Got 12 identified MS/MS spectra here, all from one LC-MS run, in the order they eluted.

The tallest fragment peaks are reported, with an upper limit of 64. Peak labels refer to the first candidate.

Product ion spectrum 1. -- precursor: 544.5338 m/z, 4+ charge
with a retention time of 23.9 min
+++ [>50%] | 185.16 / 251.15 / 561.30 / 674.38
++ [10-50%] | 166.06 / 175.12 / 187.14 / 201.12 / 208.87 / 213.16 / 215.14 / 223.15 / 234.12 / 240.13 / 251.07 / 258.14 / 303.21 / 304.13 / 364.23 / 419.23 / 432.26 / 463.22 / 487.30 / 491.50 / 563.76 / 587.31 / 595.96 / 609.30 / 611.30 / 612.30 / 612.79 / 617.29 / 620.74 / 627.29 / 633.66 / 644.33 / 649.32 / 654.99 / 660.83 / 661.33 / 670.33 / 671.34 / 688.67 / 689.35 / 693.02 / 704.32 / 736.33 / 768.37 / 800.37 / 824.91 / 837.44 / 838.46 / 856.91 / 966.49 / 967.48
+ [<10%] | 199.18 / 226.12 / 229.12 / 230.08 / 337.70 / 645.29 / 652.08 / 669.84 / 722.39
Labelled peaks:
185.16,a2
561.30,y4
674.38,y5
251.15,int(LH)
837.44,y6
175.12,y1
213.16,b2
303.21,y2
617.29,y14+++
856.91,y13++
432.26,y3
966.49,y7
654.99,y15+++
364.23,int(ILH)
824.91,y13-CH4SO++
800.37,y12++
223.15,int(LH-CO)
768.37,y12-CH4SO++
661.33,b11-NH3++
419.23,y6++
463.22,y14++++
660.83,b11-H2O++
491.50,y15++++
240.13,int(EK-H2O)
258.14,int(EK)
669.84,b11++
337.70,y5++
Assignment: VILHLKDDQM(ox)EYLEEKR (confidence 99%)
Bonds covered: 11 of 16; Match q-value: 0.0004

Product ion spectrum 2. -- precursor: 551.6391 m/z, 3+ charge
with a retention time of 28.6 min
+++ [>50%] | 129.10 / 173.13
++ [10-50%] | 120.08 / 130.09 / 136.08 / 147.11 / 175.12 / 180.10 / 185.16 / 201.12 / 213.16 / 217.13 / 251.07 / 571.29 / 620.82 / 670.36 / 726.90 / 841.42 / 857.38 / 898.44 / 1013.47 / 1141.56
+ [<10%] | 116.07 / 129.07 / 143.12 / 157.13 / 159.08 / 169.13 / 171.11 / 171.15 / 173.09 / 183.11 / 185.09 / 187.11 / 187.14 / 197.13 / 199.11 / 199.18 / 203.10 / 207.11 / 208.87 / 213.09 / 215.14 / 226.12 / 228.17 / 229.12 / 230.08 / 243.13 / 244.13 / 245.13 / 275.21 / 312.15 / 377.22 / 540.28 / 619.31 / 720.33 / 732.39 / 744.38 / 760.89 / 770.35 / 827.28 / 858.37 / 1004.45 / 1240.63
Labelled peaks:
173.13,a2
120.08,Imm-F
136.08,Imm-Y
201.12,b2
1013.47,y9
898.44,y8
571.29,y10++
620.82,y11++
185.16,int(VI-CO)
175.12,y1
213.16,int(VI)
180.10,y3-H2O++
726.90,y13++
670.36,y12++
1141.56,y10
841.42,y7
228.17,int(VK)
540.28,y4
203.10,int(TT)
1240.63,y11
185.09,int(TT-H2O)
244.13,int(KD)
183.11,b2-H2O
377.22,y3
Assignment: TVIVVKDGPGFYTTR (confidence 99%)
Bonds covered: 10 of 14; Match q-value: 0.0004

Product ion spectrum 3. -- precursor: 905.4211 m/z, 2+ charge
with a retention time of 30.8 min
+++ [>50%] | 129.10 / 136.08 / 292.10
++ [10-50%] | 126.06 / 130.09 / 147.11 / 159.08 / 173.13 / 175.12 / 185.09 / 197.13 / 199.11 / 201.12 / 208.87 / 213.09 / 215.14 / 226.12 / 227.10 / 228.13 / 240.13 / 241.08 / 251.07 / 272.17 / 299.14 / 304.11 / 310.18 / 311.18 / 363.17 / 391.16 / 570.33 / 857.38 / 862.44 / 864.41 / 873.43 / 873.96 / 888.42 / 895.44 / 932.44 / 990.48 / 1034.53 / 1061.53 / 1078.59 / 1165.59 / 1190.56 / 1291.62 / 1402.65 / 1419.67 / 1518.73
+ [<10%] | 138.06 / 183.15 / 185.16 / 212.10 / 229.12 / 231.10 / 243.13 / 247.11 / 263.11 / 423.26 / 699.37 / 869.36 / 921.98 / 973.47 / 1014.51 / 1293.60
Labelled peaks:
129.10,y1-H2O
292.10,b3
136.08,Imm-Y
1291.62,y10
310.18,y2
147.11,y1
1061.53,y8
862.44,y6
1419.67,y11
570.33,y4
391.16,b4
1190.56,y9
990.48,y7
1402.65,y11-NH3
363.17,a4
873.43,parent-CH4SO++
1518.73,y12
130.09,y1-NH3
973.47,y7-NH3
423.26,y3
699.37,y5
Assignment: SGM(ox)VQTEAQYEFIYK (confidence 99%)
Bonds covered: 12 of 14; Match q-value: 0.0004

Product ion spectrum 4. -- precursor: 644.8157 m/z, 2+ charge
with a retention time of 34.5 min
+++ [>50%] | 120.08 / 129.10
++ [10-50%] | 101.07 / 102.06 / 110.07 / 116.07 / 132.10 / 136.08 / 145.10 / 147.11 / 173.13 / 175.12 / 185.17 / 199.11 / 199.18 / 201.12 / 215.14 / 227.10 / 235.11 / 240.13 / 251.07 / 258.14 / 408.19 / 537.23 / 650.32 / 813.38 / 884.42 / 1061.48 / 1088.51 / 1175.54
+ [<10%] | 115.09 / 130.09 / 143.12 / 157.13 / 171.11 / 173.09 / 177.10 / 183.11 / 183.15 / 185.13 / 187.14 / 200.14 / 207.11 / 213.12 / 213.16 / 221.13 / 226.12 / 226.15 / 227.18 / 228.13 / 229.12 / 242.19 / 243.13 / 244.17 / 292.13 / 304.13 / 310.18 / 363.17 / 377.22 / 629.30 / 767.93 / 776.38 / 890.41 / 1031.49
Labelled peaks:
129.10,y1-H2O
120.08,Imm-F
136.08,Imm-Y
813.38,y7
884.42,y8
173.13,a2
201.12,b2
1175.54,y11
147.11,y1
1088.51,y10
102.06,Imm-E
240.13,b3-H2O
650.32,y6
537.23,y5
408.19,y4
258.14,b3
130.09,y1-NH3
292.13,int(SGF)
183.11,b2-H2O
200.14,y2-H2O
363.17,int(SGFA)
1031.49,y9
Assignment: ISGFAYLECSAK (confidence 90%)

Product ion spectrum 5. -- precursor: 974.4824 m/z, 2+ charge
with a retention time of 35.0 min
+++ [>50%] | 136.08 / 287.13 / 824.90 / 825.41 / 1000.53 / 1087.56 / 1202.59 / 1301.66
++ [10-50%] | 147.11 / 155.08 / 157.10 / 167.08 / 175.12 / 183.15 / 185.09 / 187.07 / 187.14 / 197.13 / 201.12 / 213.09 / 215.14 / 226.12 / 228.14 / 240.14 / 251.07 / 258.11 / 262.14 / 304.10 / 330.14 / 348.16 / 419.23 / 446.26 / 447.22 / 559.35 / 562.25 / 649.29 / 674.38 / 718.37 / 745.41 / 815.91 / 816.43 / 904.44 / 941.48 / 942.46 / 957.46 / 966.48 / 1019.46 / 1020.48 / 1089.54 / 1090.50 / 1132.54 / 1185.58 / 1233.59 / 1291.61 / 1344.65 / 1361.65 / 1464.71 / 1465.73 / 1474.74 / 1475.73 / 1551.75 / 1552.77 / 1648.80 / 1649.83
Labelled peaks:
1202.59,y12
1000.53,y10
1087.56,y11
825.41,y16++ M+1
136.08,Imm-Y
1301.66,y13
824.90,y16++
348.16,int(PSY)
562.25,int(PSYVD)
187.07,b2
330.14,int(PSY-H2O)
1648.80,y16
147.11,y1
1551.75,y15
446.26,y4
447.22,int(PSYV)
559.35,y5
1464.71,y14
745.41,y7
262.14,y2
674.38,y6
1185.58,y12-NH3
258.11,int(AAD)
815.91,y16-H2O++
Assignment: EGIPSYVDSPSAADLAIDK (confidence 99%)
Bonds covered: 14 of 18; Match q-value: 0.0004

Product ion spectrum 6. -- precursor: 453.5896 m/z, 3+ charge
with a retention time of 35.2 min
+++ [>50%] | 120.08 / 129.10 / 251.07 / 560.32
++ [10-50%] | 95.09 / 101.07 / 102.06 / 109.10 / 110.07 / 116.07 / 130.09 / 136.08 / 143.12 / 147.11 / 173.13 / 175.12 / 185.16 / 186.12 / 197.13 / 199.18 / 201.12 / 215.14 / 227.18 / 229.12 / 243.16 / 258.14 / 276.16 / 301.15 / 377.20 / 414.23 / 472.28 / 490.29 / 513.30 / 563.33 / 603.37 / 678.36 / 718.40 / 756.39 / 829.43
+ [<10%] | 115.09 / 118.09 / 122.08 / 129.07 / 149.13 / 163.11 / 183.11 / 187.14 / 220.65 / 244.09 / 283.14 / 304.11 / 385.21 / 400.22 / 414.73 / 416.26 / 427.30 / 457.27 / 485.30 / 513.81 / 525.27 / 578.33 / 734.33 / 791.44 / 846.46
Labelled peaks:
129.10,y1-H2O
377.20,y3
490.29,y4
147.11,y1
414.23,b4
718.40,y6
101.07,Imm-Q
513.30,b5
186.12,b2
102.06,Imm-E
301.15,b3
829.43,y7-NH3
603.37,y5
756.39,b7
276.16,y2
130.09,y1-NH3
258.14,y2-H2O
472.28,y4-H2O
846.46,y7
414.73,y7-H2O++
457.27,int(LLTE)
283.14,b3-H2O
Assignment: GKDLVQDLLTEK (confidence 99%)
Bonds covered: 10 of 11; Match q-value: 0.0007

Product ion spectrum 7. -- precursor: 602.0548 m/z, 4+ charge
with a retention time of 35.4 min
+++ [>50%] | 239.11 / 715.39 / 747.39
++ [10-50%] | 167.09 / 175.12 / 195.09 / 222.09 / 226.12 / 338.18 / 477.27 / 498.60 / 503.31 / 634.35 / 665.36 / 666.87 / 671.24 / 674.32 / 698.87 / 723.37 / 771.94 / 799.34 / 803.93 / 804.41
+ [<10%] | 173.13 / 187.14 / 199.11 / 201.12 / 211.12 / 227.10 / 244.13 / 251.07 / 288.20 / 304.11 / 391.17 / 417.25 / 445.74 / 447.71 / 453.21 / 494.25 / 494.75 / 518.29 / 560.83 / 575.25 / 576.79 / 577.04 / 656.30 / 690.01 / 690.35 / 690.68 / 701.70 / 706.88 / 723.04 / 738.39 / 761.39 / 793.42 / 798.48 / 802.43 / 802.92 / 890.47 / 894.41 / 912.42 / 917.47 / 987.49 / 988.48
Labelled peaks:
715.39,y12-CH4SO++
747.39,y12++
239.11,b2
498.60,y12+++
503.31,y8++
175.12,y1
723.37,y18+++ M+1
338.18,b3
771.94,y13-CH4SO++
671.24,b6
803.93,y13++
666.87,y11-CH4SO++
634.35,y10++
799.34,b7
698.87,y11++
723.04,y18+++
227.10,int(PE)
690.35,y11-NH3++
577.04,y19++++ M+1
894.41,b8-H2O
199.11,int(PE-CO)
447.71,b8-H2O++
201.12,int(LS)
173.13,int(LS-CO)
560.83,y9++
244.13,int(DK)
211.12,a2
912.42,b8
391.17,b7-H2O++
453.21,b4
738.39,y12-H2O++
576.79,y19++++
690.01,y17+++
Assignment: THVDCDKLPEM[+15.9949]DLSLFITRR (confidence 90%)
From protein: Peroxidase (PMEA_00003783, A0AAU9WDK4); Protein positions: 752-771
Apparently also in the isolation window: LKNLFGEDPQFTIER (3+, m/z 602.98): y3 417.25, y4 518.29, y5 665.36, y6 793.42, b8 917.47

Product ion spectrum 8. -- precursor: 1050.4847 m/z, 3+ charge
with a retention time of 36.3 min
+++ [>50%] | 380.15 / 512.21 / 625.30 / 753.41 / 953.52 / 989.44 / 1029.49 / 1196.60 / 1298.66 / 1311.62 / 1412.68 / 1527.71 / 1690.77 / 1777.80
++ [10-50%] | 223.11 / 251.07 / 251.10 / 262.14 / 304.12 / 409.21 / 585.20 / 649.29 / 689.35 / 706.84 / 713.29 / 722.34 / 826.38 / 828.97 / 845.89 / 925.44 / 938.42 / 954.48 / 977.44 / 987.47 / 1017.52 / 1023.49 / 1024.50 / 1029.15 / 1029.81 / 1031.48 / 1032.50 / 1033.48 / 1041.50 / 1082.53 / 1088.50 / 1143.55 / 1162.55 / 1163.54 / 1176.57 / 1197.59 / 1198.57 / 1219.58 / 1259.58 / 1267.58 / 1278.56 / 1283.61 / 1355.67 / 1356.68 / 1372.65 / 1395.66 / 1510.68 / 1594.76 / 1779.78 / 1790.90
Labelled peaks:
1527.71,y13
1777.80,y15
1412.68,y12
1311.62,y11
1690.77,y14
1029.49,parent-CH4SO+++ M+1
512.21,y4
380.15,int(YDT)
625.30,y5
1196.60,y10
953.52,y8
753.41,y6
989.44,b7
713.29,b5
826.38,b6
1088.50,b8
1031.48,y18++
223.11,int(SY-CO)
1372.65,b11
1395.66,y12-NH3
987.47,y25+++
649.29,b5-CH4SO
1510.68,y13-NH3
1029.15,parent-CH4SO+++
251.10,int(SY)
1259.58,b10
409.21,y3
585.20,b4
706.84,y12++
845.89,y14++
1162.55,y20++
262.14,y2
925.44,b7-CH4SO
977.44,b16++
Assignment: [+42.0106]-M[+15.9949]EEHKIYVGNLSYDTDNESLKICFDK (confidence 85%); none of these (confidence 15%)

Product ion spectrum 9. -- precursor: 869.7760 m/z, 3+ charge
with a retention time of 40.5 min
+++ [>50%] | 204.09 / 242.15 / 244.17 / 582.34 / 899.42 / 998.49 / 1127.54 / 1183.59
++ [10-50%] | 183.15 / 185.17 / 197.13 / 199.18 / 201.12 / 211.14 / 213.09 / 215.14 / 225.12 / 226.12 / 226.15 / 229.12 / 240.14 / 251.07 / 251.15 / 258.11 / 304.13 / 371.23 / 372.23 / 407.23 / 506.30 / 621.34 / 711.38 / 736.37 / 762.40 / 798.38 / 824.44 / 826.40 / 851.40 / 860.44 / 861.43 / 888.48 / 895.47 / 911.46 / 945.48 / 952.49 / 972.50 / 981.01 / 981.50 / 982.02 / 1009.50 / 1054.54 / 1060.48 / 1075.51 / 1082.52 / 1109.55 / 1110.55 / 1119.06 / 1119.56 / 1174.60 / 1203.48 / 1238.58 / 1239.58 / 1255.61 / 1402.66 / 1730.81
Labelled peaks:
244.17,y2
1183.59,y21++
242.15,b2
981.50,y18++ M+1
1054.54,y19++
1119.56,y20++ M+1
981.01,y18++
407.23,y3
225.12,b2-NH3
1110.55,y20-NH3++
1402.66,b12
226.15,y2-H2O
1119.06,y20++
972.50,y18-NH3++
371.23,int(VLSA)
952.49,y17++
Assignment: LQEEFGENAIRDEDVLSAALYPK (confidence 90%)
Bonds covered: 8 of 22; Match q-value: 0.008

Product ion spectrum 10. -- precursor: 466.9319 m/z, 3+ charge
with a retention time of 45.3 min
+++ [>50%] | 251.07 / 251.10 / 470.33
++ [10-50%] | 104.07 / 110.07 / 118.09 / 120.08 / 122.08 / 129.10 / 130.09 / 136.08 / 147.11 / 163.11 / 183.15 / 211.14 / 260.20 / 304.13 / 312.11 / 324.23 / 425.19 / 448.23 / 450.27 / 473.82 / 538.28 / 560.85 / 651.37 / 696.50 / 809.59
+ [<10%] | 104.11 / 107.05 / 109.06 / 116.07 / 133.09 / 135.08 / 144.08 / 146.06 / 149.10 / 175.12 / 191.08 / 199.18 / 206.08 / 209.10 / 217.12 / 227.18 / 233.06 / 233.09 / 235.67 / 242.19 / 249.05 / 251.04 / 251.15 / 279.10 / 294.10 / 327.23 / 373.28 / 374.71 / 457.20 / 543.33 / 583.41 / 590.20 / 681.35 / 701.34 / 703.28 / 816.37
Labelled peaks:
251.10,a2
470.33,y4
129.10,y1-H2O
136.08,Imm-Y
110.07,Imm-H
312.11,int(CAH)
147.11,y1
260.20,y2
211.14,int(IP)
696.50,y6
473.82,y8++
809.59,y7
130.09,y1-NH3
324.23,int(LIP)
560.85,y10++
183.15,int(IP-CO)
425.19,int(CAHL)
251.15,int(HL)
235.67,y4++
703.28,b6
583.41,y5
816.37,b7
590.20,b5
209.10,int(AH)
199.18,int(LL-CO)
227.18,int(LL)
279.10,b2
242.19,y2-H2O
373.28,y3
Assignment: DYCAHLLIPLLK (confidence 90%)

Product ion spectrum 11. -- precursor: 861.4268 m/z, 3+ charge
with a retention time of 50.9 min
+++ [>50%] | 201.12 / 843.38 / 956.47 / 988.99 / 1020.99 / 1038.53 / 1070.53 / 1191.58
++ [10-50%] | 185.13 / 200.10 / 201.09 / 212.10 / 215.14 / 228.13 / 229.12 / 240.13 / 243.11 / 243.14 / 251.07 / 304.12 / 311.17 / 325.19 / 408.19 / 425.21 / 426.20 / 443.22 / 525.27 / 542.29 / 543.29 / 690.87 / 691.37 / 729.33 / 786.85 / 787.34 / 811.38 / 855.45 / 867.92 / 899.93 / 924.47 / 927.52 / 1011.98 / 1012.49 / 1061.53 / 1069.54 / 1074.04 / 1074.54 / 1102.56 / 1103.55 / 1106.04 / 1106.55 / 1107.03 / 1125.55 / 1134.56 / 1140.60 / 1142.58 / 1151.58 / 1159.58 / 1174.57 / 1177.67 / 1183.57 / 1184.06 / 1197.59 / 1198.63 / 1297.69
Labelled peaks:
1070.53,y18++
1020.99,y17++
956.47,y16++
843.38,y14++
201.12,b2
1191.58,y21++
1038.53,y18-CH4SO++
988.99,y17-CH4SO++
1134.56,y20++
1159.58,y21-CH4SO++
899.93,y15++
243.11,int(NGA)
1106.55,y19++ M+1
1012.49,y17-NH3++
1102.56,y20-CH4SO++
924.47,y16-CH4SO++
542.29,b6
425.21,b5-H2O
867.92,y15-CH4SO++
1106.04,y19++
229.12,int(VE)
1011.98,y17-H2O++
215.14,int(EL-CO)
228.13,int(LN)
1125.55,y20-H2O++
426.20,y7++
1061.53,y18-H2O++
243.14,int(EL)
443.22,b5
786.85,y13++
525.27,b6-NH3
Assignment: SLNGAVELLLGCFREEDGQM[+15.9949]KEK (confidence 90%)

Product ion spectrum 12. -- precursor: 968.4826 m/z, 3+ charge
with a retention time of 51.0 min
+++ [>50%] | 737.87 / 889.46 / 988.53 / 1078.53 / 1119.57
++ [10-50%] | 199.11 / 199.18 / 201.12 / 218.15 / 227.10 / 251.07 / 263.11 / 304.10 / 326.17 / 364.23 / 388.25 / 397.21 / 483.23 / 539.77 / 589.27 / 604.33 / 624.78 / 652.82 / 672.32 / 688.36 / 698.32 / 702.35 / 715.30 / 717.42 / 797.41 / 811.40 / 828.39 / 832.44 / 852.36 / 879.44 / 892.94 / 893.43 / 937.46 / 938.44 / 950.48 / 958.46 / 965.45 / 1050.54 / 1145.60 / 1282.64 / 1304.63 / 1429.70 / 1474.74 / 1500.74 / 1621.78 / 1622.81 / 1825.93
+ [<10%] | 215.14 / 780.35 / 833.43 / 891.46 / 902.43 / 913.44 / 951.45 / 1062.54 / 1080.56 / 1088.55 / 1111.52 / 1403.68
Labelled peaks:
737.87,b13++
889.46,y9
1078.53,b9
988.53,y10
1119.57,y11
1282.64,y12
702.35,b12++
811.40,b14++
965.45,b8
652.82,b11++
893.43,b15++ M+1
1429.70,y13
326.17,int(PEV)
364.23,b3
227.10,int(PE)
483.23,b8++
892.94,b15++
1500.74,y14
828.39,b7
397.21,int(PEVA)
1050.54,a9
1474.74,b13
717.42,y7
604.33,y6
937.46,a8
832.44,y8
539.77,b9++
218.15,y2
388.25,y4
958.46,b16++
199.11,int(PE-CO)
199.18,a2
201.12,y2-NH3
1304.63,b11
Assignment: ILHGEYDHLPEVAFYMVGDISEAVAK (confidence 99%)
Bonds covered: 16 of 25; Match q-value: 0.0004

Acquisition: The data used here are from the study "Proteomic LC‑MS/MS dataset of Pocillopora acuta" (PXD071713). The sample was taken from Pocillopora acuta. Pools of 10 larvae extracted with TFA and neutralised with Tris, reduced (TCEP), alkylated (chloroacetamide), trypsin-digested and C18-desalted. NanoLC on CSH C18 with a 45 min gradient, Q Exactive HF, positive ESI, Top20 DDA. The sample: material: whole larvae (pool of 10); time: planula larva. Proteins were cut into peptides with trypsin. The measurements used Q Exactive HF as the mass spectrometer and HCD for fragmentation.